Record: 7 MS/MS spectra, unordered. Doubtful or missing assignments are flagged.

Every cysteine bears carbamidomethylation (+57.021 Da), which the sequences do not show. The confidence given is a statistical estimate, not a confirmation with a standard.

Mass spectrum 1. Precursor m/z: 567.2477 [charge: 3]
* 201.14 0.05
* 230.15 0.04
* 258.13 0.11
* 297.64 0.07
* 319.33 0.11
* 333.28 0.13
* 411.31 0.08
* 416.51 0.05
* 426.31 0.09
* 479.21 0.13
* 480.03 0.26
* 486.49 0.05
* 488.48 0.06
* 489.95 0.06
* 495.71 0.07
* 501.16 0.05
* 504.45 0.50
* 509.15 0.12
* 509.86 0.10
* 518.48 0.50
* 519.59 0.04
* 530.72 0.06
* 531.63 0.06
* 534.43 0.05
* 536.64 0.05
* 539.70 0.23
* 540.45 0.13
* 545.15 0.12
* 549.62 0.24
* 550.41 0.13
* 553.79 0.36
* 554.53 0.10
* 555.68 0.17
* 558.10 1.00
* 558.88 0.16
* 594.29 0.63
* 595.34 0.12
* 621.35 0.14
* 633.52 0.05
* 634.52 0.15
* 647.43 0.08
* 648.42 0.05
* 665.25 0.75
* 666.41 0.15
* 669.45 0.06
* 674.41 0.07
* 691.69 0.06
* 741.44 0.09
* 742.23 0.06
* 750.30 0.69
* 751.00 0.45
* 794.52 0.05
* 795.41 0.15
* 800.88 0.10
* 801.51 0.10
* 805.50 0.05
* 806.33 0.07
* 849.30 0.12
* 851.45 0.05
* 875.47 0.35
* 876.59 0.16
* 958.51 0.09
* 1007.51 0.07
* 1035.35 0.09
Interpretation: VTYAHNYWAN[Deamidated]CGSR
Match confidence: near certain, 98%
Chemical formula: C74H102N22O23S
Backbone bonds with an ion: 8 of 13
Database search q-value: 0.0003
Measured neutral mass: 1698.721 Da
Order not fixed by the main ion series: Y3-A4, H5-Y7, G12-R14
Ions assigned:
* 201.14 0.05 b2
* 230.15 0.04 ?
* 258.13 0.11 ?
* 297.64 0.07 y5(2+)
* 319.33 0.11 y3
* 333.28 0.13 y6(2+)
* 411.31 0.08 ?
* 416.51 0.05 ?
* 426.31 0.09 y7(2+)
* 479.21 0.13 y4
* 480.03 0.26 ?
* 486.49 0.05 ?
* 488.48 0.06 ?
* 489.95 0.06 ?
* 495.71 0.07 ?
* 501.16 0.05 ?
* 504.45 0.50 ?
* 509.15 0.12 ?
* 509.86 0.10 ?
* 518.48 0.50 b8(2+)
* 519.59 0.04 ?
* 530.72 0.06 ?
* 531.63 0.06 ?
* 534.43 0.05 y13(3+)
* 536.64 0.05 ?
* 539.70 0.23 ?
* 540.45 0.13 ?
* 545.15 0.12 ?
* 549.62 0.24 ?
* 550.41 0.13 ?
* 553.79 0.36 b9(2+)
* 554.53 0.10 ?
* 555.68 0.17 ?
* 558.10 1.00 ?
* 558.88 0.16 ?
* 594.29 0.63 y5
* 595.34 0.12 y5 M+1
* 621.35 0.14 ?
* 633.52 0.05 y10(2+)
* 634.52 0.15 ?
* 647.43 0.08 ?
* 648.42 0.05 ?
* 665.25 0.75 y6
* 666.41 0.15 y6 M+1
* 669.45 0.06 ?
* 674.41 0.07 ?
* 691.69 0.06 ?
* 741.44 0.09 y12-18(2+)
* 742.23 0.06 ?
* 750.30 0.69 y12(2+)
* 751.00 0.45 ?
* 794.52 0.05 ?
* 795.41 0.15 ?
* 800.88 0.10 y13(2+)
* 801.51 0.10 ?
* 805.50 0.05 ?
* 806.33 0.07 ?
* 849.30 0.12 b7
* 851.45 0.05 y7
* 875.47 0.35 ?
* 876.59 0.16 ?
* 958.51 0.09 ?
* 1007.51 0.07 ?
* 1035.35 0.09 b8

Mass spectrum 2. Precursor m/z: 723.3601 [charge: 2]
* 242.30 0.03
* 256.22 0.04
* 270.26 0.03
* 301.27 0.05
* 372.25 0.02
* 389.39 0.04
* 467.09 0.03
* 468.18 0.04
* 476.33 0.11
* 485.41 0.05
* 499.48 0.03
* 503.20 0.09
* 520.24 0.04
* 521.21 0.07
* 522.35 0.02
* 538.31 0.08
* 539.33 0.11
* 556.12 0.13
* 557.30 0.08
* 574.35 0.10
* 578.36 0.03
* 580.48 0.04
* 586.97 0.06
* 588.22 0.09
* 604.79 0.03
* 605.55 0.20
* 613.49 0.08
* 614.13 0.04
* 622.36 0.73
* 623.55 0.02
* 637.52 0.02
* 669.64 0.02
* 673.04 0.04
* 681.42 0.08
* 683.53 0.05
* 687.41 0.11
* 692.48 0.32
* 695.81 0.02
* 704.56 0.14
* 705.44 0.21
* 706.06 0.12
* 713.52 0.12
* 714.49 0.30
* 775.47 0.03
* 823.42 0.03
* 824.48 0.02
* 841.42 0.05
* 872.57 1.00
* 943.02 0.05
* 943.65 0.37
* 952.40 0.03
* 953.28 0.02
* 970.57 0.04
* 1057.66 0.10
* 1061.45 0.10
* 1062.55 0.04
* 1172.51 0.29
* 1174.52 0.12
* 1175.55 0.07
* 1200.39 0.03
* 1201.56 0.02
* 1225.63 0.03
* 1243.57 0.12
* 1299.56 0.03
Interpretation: TTAN[Deamidated]NAPAVESELK
Match confidence: likely, 75%
Lower-ranked matches: TTANN[Deamidated]APAVESELK [long shot, 25%]
Too few site-determining ions to place the modification firmly.
Measured neutral mass: 1444.706 Da
Ions assigned, assuming the first:
* 242.30 0.03 y2-18
* 256.22 0.04 b3-18
* 270.26 0.03 ?
* 301.27 0.05 ?
* 372.25 0.02 ?
* 389.39 0.04 ?
* 467.09 0.03 ?
* 468.18 0.04 ?
* 476.33 0.11 y4
* 485.41 0.05 b5-18
* 499.48 0.03 ?
* 503.20 0.09 b5
* 520.24 0.04 ?
* 521.21 0.07 ?
* 522.35 0.02 ?
* 538.31 0.08 ?
* 539.33 0.11 ?
* 556.12 0.13 ?
* 557.30 0.08 ?
* 574.35 0.10 b6
* 578.36 0.03 ?
* 580.48 0.04 ?
* 586.97 0.06 y11(2+)
* 588.22 0.09 ?
* 604.79 0.03 ?
* 605.55 0.20 y5
* 613.49 0.08 ?
* 614.13 0.04 ?
* 622.36 0.73 y12(2+)
* 623.55 0.02 ?
* 637.52 0.02 ?
* 669.64 0.02 ?
* 673.04 0.04 y13(2+)
* 681.42 0.08 ?
* 683.53 0.05 ?
* 687.41 0.11 y6-17
* 692.48 0.32 ?
* 695.81 0.02 ?
* 704.56 0.14 y6
* 705.44 0.21 ?
* 706.06 0.12 ?
* 713.52 0.12 ?
* 714.49 0.30 p-18(2+)
* 775.47 0.03 y7
* 823.42 0.03 b9-18
* 824.48 0.02 ?
* 841.42 0.05 b9
* 872.57 1.00 y8
* 943.02 0.05 ?
* 943.65 0.37 y9
* 952.40 0.03 b10-18
* 953.28 0.02 b10-18 M+1
* 970.57 0.04 b10
* 1057.66 0.10 y10 or b11
* 1061.45 0.10 ?
* 1062.55 0.04 ?
* 1172.51 0.29 y11
* 1174.52 0.12 ?
* 1175.55 0.07 ?
* 1200.39 0.03 ?
* 1201.56 0.02 ?
* 1225.63 0.03 y12-18
* 1243.57 0.12 y12
* 1299.56 0.03 b13

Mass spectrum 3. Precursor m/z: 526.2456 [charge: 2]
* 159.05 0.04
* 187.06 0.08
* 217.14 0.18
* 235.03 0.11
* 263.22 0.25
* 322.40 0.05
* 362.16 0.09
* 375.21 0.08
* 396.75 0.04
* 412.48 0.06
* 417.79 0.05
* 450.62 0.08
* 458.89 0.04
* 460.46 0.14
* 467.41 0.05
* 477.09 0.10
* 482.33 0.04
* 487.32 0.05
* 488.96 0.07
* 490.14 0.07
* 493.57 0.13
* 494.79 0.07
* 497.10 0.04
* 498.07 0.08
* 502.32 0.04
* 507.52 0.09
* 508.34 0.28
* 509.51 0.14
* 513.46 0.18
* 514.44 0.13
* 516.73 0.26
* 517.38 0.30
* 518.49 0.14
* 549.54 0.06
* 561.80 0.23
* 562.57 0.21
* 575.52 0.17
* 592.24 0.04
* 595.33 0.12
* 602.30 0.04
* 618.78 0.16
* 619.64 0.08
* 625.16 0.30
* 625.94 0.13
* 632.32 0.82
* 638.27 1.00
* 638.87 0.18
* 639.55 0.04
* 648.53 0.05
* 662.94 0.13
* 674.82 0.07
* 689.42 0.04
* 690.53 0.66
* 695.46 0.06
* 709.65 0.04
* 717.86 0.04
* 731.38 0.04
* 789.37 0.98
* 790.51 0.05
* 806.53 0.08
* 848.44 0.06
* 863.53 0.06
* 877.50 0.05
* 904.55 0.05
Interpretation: FDVDN[Deamidated]WVR
Match confidence: near certain, 99%
Chemical formula: C48H66N12O15
Backbone bonds with an ion: 6 of 7
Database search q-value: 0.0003
Measured neutral mass: 1050.477 Da
Order not fixed by the main ion series: W6-V7
Ions assigned:
* 159.05 0.04 ?
* 187.06 0.08 ?
* 217.14 0.18 ?
* 235.03 0.11 ?
* 263.22 0.25 b2
* 322.40 0.05 ?
* 362.16 0.09 b3
* 375.21 0.08 ?
* 396.75 0.04 ?
* 412.48 0.06 ?
* 417.79 0.05 ?
* 450.62 0.08 ?
* 458.89 0.04 ?
* 460.46 0.14 y3
* 467.41 0.05 ?
* 477.09 0.10 ?
* 482.33 0.04 ?
* 487.32 0.05 ?
* 488.96 0.07 ?
* 490.14 0.07 ?
* 493.57 0.13 ?
* 494.79 0.07 ?
* 497.10 0.04 ?
* 498.07 0.08 ?
* 502.32 0.04 ?
* 507.52 0.09 ?
* 508.34 0.28 ?
* 509.51 0.14 ?
* 513.46 0.18 ?
* 514.44 0.13 ?
* 516.73 0.26 ?
* 517.38 0.30 p-18(2+)
* 518.49 0.14 ?
* 549.54 0.06 ?
* 561.80 0.23 ?
* 562.57 0.21 ?
* 575.52 0.17 y4
* 592.24 0.04 b5
* 595.33 0.12 ?
* 602.30 0.04 ?
* 618.78 0.16 ?
* 619.64 0.08 ?
* 625.16 0.30 ?
* 625.94 0.13 ?
* 632.32 0.82 ?
* 638.27 1.00 ?
* 638.87 0.18 ?
* 639.55 0.04 ?
* 648.53 0.05 ?
* 662.94 0.13 ?
* 674.82 0.07 ?
* 689.42 0.04 ?
* 690.53 0.66 y5
* 695.46 0.06 ?
* 709.65 0.04 ?
* 717.86 0.04 ?
* 731.38 0.04 ?
* 789.37 0.98 y6
* 790.51 0.05 y6 M+1
* 806.53 0.08 ?
* 848.44 0.06 ?
* 863.53 0.06 ?
* 877.50 0.05 b7
* 904.55 0.05 y7

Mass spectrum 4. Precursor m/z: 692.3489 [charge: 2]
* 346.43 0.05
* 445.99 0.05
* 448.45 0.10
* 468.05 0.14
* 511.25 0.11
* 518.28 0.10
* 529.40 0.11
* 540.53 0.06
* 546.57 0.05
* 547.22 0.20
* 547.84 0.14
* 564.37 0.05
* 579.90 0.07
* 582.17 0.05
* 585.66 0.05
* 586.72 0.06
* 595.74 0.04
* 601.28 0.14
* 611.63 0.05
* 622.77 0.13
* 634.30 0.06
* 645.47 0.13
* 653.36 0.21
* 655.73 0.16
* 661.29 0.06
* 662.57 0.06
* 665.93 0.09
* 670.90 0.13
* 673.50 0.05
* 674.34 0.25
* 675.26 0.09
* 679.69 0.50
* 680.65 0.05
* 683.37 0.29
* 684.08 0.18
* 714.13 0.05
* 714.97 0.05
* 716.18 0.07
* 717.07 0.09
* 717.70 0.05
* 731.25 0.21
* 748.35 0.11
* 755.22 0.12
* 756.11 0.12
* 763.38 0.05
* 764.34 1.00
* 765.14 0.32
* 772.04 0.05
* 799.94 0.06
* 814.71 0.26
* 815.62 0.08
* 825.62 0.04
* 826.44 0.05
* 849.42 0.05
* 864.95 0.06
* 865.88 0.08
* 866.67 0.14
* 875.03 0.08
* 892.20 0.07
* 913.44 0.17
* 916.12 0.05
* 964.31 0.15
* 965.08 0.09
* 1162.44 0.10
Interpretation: [Formyl]-LYNVNVANTYGK
Match confidence: very likely, 85%
Lower-ranked matches: something unlisted [long shot, 15%]
Chemical formula: C62H94N16O20
Backbone bonds with an ion: 4 of 11
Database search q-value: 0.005
Measured neutral mass: 1382.683 Da
Order not fixed by the main ion series: L1-V4, N5-V6, T9-K12
Ions assigned:
* 346.43 0.05 ?
* 445.99 0.05 ?
* 448.45 0.10 ?
* 468.05 0.14 y4
* 511.25 0.11 ?
* 518.28 0.10 b4
* 529.40 0.11 ?
* 540.53 0.06 ?
* 546.57 0.05 ?
* 547.22 0.20 ?
* 547.84 0.14 ?
* 564.37 0.05 y5-18
* 579.90 0.07 ?
* 582.17 0.05 y5
* 585.66 0.05 ?
* 586.72 0.06 ?
* 595.74 0.04 ?
* 601.28 0.14 ?
* 611.63 0.05 ?
* 622.77 0.13 ?
* 634.30 0.06 ?
* 645.47 0.13 ?
* 653.36 0.21 y6
* 655.73 0.16 ?
* 661.29 0.06 ?
* 662.57 0.06 ?
* 665.93 0.09 ?
* 670.90 0.13 ?
* 673.50 0.05 ?
* 674.34 0.25 ?
* 675.26 0.09 ?
* 679.69 0.50 ?
* 680.65 0.05 ?
* 683.37 0.29 p-18(2+)
* 684.08 0.18 ?
* 714.13 0.05 ?
* 714.97 0.05 ?
* 716.18 0.07 ?
* 717.07 0.09 ?
* 717.70 0.05 ?
* 731.25 0.21 b6
* 748.35 0.11 ?
* 755.22 0.12 ?
* 756.11 0.12 ?
* 763.38 0.05 ?
* 764.34 1.00 ?
* 765.14 0.32 ?
* 772.04 0.05 ?
* 799.94 0.06 ?
* 814.71 0.26 ?
* 815.62 0.08 ?
* 825.62 0.04 ?
* 826.44 0.05 ?
* 849.42 0.05 y8-17
* 864.95 0.06 ?
* 865.88 0.08 ?
* 866.67 0.14 ?
* 875.03 0.08 ?
* 892.20 0.07 ?
* 913.44 0.17 ?
* 916.12 0.05 ?
* 964.31 0.15 ?
* 965.08 0.09 ?
* 1162.44 0.10 b10-18

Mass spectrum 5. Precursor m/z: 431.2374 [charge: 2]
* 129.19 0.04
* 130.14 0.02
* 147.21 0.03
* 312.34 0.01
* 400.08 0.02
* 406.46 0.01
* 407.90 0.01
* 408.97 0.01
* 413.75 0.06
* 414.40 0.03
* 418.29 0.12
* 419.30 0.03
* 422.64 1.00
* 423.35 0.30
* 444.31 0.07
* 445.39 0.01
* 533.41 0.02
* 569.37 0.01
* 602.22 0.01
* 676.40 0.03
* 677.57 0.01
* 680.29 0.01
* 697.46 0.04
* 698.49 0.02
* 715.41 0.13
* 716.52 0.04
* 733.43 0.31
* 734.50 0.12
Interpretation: KGE[Methyl]DGTIK
Match confidence: very likely, 90%
Chemical formula: C36H64N10O14
Backbone bonds with an ion: 5 of 7
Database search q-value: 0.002
Measured neutral mass: 860.460 Da
Order not fixed by the main ion series: G5-I7
Ions assigned:
* 129.19 0.04 y1-18
* 130.14 0.02 ?
* 147.21 0.03 y1
* 312.34 0.01 ?
* 400.08 0.02 ?
* 406.46 0.01 ?
* 407.90 0.01 ?
* 408.97 0.01 ?
* 413.75 0.06 ?
* 414.40 0.03 ?
* 418.29 0.12 y4
* 419.30 0.03 y4 M+1
* 422.64 1.00 p-18(2+)
* 423.35 0.30 ?
* 444.31 0.07 b4
* 445.39 0.01 b4 M+1
* 533.41 0.02 y5
* 569.37 0.01 ?
* 602.22 0.01 ?
* 676.40 0.03 y6
* 677.57 0.01 y6 M+1
* 680.29 0.01 ?
* 697.46 0.04 b7-18
* 698.49 0.02 ?
* 715.41 0.13 b7
* 716.52 0.04 b7 M+1
* 733.43 0.31 y7
* 734.50 0.12 y7 M+1

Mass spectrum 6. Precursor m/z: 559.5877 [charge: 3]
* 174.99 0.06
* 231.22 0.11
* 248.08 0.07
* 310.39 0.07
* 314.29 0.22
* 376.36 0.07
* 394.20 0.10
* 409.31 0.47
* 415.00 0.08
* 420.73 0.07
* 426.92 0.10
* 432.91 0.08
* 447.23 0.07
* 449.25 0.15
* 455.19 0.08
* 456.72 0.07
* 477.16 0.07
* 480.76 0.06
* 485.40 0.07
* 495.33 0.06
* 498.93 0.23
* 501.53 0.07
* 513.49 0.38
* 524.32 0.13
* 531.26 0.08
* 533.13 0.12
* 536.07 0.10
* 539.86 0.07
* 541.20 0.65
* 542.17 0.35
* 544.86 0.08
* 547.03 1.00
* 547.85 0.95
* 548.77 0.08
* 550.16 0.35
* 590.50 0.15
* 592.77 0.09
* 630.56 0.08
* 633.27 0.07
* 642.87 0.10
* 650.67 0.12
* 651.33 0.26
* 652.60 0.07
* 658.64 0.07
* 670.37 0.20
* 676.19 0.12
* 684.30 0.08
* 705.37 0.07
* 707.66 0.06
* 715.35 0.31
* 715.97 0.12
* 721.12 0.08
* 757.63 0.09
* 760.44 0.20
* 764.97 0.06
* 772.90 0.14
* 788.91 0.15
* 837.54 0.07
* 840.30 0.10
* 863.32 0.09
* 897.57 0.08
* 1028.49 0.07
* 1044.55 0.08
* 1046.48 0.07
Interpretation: QGWANIGIGM[Oxidation]WAQDN
Match confidence: very likely, 85%
Lower-ranked matches: something unlisted [long shot, 15%]
Chemical formula: C73H105N21O23S
Backbone bonds with an ion: 8 of 14
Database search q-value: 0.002
Measured neutral mass: 1675.741 Da
Specificity: one end was not made by the enzyme
Order not fixed by the main ion series: Q1-I6, G7-I8
Ions assigned:
* 174.99 0.06 ?
* 231.22 0.11 ?
* 248.08 0.07 y2
* 310.39 0.07 ?
* 314.29 0.22 ?
* 376.36 0.07 ?
* 394.20 0.10 ?
* 409.31 0.47 ?
* 415.00 0.08 ?
* 420.73 0.07 b8(2+)
* 426.92 0.10 ?
* 432.91 0.08 ?
* 447.23 0.07 y4
* 449.25 0.15 b9(2+)
* 455.19 0.08 ?
* 456.72 0.07 ?
* 477.16 0.07 ?
* 480.76 0.06 ?
* 485.40 0.07 ?
* 495.33 0.06 ?
* 498.93 0.23 ?
* 501.53 0.07 ?
* 513.49 0.38 ?
* 524.32 0.13 ?
* 531.26 0.08 ?
* 533.13 0.12 ?
* 536.07 0.10 ?
* 539.86 0.07 ?
* 541.20 0.65 ?
* 542.17 0.35 ?
* 544.86 0.08 ?
* 547.03 1.00 ?
* 547.85 0.95 ?
* 548.77 0.08 ?
* 550.16 0.35 ?
* 590.50 0.15 ?
* 592.77 0.09 ?
* 630.56 0.08 ?
* 633.27 0.07 y5
* 642.87 0.10 ?
* 650.67 0.12 ?
* 651.33 0.26 b12(2+)
* 652.60 0.07 ?
* 658.64 0.07 ?
* 670.37 0.20 b6
* 676.19 0.12 ?
* 684.30 0.08 ?
* 705.37 0.07 ?
* 707.66 0.06 ?
* 715.35 0.31 b13(2+)
* 715.97 0.12 ?
* 721.12 0.08 ?
* 757.63 0.09 ?
* 760.44 0.20 ?
* 764.97 0.06 ?
* 772.90 0.14 b14(2+)
* 788.91 0.15 ?
* 837.54 0.07 ?
* 840.30 0.10 b8
* 863.32 0.09 ?
* 897.57 0.08 b9
* 1028.49 0.07 ?
* 1044.55 0.08 b10
* 1046.48 0.07 ?

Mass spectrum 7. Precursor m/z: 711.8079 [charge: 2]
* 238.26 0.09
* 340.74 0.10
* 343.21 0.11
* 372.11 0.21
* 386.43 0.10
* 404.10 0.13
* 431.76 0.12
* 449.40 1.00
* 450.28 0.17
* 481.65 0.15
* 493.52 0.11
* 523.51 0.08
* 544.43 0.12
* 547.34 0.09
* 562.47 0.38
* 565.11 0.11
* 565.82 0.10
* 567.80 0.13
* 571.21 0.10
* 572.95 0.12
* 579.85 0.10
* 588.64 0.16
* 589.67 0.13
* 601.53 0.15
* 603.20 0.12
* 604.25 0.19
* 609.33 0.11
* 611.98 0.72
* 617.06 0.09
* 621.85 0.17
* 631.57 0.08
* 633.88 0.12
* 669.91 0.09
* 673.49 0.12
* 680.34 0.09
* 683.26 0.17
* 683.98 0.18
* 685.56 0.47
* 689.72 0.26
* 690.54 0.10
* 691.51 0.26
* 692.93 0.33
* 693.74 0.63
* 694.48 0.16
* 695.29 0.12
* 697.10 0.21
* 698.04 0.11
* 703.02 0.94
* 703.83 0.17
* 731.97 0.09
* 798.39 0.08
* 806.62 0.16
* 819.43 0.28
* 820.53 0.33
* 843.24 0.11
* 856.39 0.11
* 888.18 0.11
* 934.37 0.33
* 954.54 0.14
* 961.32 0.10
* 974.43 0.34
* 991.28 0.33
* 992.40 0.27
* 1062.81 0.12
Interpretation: LSCAGDGAQ[Deamidated]ICGGR
Match confidence: near certain, 98%
Chemical formula: C54H91N19O22S2
Backbone bonds with an ion: 7 of 13
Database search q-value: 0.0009
Measured neutral mass: 1421.601 Da
Order not fixed by the main ion series: L1-S2, C3-A4, G7-A8, C11-R14
Ions assigned:
* 238.26 0.09 ?
* 340.74 0.10 ?
* 343.21 0.11 b3-18
* 372.11 0.21 ?
* 386.43 0.10 ?
* 404.10 0.13 ?
* 431.76 0.12 ?
* 449.40 1.00 y4
* 450.28 0.17 y4 M+1
* 481.65 0.15 ?
* 493.52 0.11 ?
* 523.51 0.08 ?
* 544.43 0.12 ?
* 547.34 0.09 ?
* 562.47 0.38 y5
* 565.11 0.11 ?
* 565.82 0.10 ?
* 567.80 0.13 ?
* 571.21 0.10 ?
* 572.95 0.12 ?
* 579.85 0.10 ?
* 588.64 0.16 ?
* 589.67 0.13 ?
* 601.53 0.15 ?
* 603.20 0.12 ?
* 604.25 0.19 b6
* 609.33 0.11 ?
* 611.98 0.72 y12(2+)
* 617.06 0.09 ?
* 621.85 0.17 ?
* 631.57 0.08 ?
* 633.88 0.12 ?
* 669.91 0.09 ?
* 673.49 0.12 ?
* 680.34 0.09 ?
* 683.26 0.17 ?
* 683.98 0.18 ?
* 685.56 0.47 ?
* 689.72 0.26 ?
* 690.54 0.10 ?
* 691.51 0.26 y6
* 692.93 0.33 ?
* 693.74 0.63 ?
* 694.48 0.16 ?
* 695.29 0.12 ?
* 697.10 0.21 ?
* 698.04 0.11 ?
* 703.02 0.94 p-18(2+)
* 703.83 0.17 ?
* 731.97 0.09 ?
* 798.39 0.08 ?
* 806.62 0.16 ?
* 819.43 0.28 y8
* 820.53 0.33 ?
* 843.24 0.11 ?
* 856.39 0.11 ?
* 888.18 0.11 ?
* 934.37 0.33 y9
* 954.54 0.14 ?
* 961.32 0.10 ?
* 974.43 0.34 b10
* 991.28 0.33 y10
* 992.40 0.27 y10 M+1
* 1062.81 0.12 ?

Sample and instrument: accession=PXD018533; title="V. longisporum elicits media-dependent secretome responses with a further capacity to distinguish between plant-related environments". Sample: Verticillium longisporum. Enzyme: trypsin. Instrument: LTQ Orbitrap Velos, CID. The fragment scans are low resolution (about ±0.5 m/z).